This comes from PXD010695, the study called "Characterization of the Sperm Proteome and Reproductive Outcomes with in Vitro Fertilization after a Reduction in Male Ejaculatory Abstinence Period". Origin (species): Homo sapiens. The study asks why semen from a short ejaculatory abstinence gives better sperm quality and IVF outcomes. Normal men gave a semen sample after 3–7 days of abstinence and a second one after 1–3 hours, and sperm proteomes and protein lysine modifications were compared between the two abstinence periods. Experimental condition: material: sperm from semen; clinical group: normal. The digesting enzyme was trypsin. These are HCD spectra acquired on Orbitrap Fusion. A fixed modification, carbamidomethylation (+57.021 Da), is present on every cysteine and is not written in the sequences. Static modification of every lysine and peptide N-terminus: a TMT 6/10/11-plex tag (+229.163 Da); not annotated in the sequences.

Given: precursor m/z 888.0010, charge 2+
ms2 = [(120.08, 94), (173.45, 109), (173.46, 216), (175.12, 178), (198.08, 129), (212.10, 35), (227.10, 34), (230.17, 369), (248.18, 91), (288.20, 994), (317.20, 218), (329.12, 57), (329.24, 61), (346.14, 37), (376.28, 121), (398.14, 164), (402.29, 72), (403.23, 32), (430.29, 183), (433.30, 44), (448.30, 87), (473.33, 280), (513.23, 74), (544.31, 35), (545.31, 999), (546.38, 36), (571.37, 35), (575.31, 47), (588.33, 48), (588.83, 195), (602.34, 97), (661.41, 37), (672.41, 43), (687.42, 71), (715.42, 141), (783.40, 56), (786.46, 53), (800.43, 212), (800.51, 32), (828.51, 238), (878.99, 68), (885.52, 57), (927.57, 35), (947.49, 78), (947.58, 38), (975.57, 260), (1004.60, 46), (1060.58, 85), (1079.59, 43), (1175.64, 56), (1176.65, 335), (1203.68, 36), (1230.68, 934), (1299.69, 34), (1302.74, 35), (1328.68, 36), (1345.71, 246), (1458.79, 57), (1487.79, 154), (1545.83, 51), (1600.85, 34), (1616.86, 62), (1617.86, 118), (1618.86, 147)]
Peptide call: SIN(deam)GILFPGGSVDLR (high, 99%)
Modifications: deamidation on N3 | Elemental formula: C77[13C]4H132N19[15N]O24 | Precursor mass error: +2.6 ppm | Bonds covered: 10 of 14 | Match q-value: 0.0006 | From protein: Gamma-glutamyl hydrolase (GGH, Q92820) | Measured neutral mass: 1773.987 Da
Identified fragments: 175.12 = y1, 288.20 = y2, 403.23 = y3, 800.43 = y8, 947.49 = y9, 1060.58 = y10, 1230.68 = y12, 1345.71 = y13, 1458.79 = y14, 317.20 = b1, 430.29 = b2, 545.31 = b3, 602.34 = b4, 715.42 = b5, 828.51 = b6, 975.57 = b7, 1487.79 = b13, 783.40 = y8-17, 1328.68 = y13-17, 402.29 = a2, 687.42 = a5, 800.51 = a6, 947.58 = a7, 878.99 = p-18(2+), 212.10 = PGG internal, 513.23 = PGGSVD internal, 120.08 = Imm-F, 230.17 = intact tag